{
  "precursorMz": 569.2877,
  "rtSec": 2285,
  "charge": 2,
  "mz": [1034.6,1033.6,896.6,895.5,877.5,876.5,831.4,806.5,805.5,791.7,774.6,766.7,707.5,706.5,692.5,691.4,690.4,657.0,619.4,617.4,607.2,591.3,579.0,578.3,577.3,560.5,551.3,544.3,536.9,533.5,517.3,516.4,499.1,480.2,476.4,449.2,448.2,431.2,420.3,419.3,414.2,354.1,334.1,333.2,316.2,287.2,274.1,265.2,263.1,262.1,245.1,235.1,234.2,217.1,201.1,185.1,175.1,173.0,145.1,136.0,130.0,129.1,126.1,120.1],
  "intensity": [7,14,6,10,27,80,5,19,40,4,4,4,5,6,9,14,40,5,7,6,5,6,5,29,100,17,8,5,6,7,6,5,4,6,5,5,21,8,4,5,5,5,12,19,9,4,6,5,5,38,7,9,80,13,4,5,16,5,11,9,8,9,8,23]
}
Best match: NFADIPFSAR
Chance of being right: 0.99
Mods: none | Molecular formula: C52H76N14O15 | Monoisotopic mass: 1136.5615 Da | Matched intensity: 68% | Cleavages seen: 6 of 9 | From protein: Protein-arginine kinase (mcsB, B8I5P6) | Organism: Ruminiclostridium cellulolyticum | Order not shown by the fragments: N1-F2, F7-A9
Labelled peaks: 120.1 -> imm. F | 175.1 -> y_1 | 234.2 -> a_2 | 245.1 -> b_2-NH3 | 262.1 -> b_2 | 316.2 -> b_3-NH3 or y_3-NH3 | 333.2 -> b_3 or y_3 | 431.2 -> b_4-NH3 | 448.2 -> b_4 | 449.2 -> b_4 13C | 480.2 -> y_4 | 544.3 -> b_5-NH3 | 560.5 -> precursor-H2O^2 | 577.3 -> y_5 | 578.3 -> y_5 13C | 690.4 -> y_6 | 691.4 -> y_6 13C | 805.5 -> y_7 | 806.5 -> y_7 13C | 876.5 -> y_8 | 877.5 -> y_8 13C

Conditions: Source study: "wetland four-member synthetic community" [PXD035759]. A four-species synthetic wetland community (cellulolytic fermenter, sulfate reducer, hydrogenotrophic and acetoclastic methanogens) was grown on cellulose for 7 days, with or without daily sulfate addition, to study cross-feeding and the response to sulfate intrusion. Conditions of this sample: organism: Ruminiclostridium cellulolyticum + Desulfovibrio vulgaris + Methanospirillum hungatei + Methanosaeta concilii; strain: H10 + Hildenborough + JF-1 + GP6; material: cells (quad-culture cell pellet); medium: modified VM medium with 10 g/L cellulose. enzyme=trypsin. Peptides were fragmented with HCD and the spectra were recorded on LTQ Orbitrap Elite. Expect fragment mass errors of up to 0.5 m/z.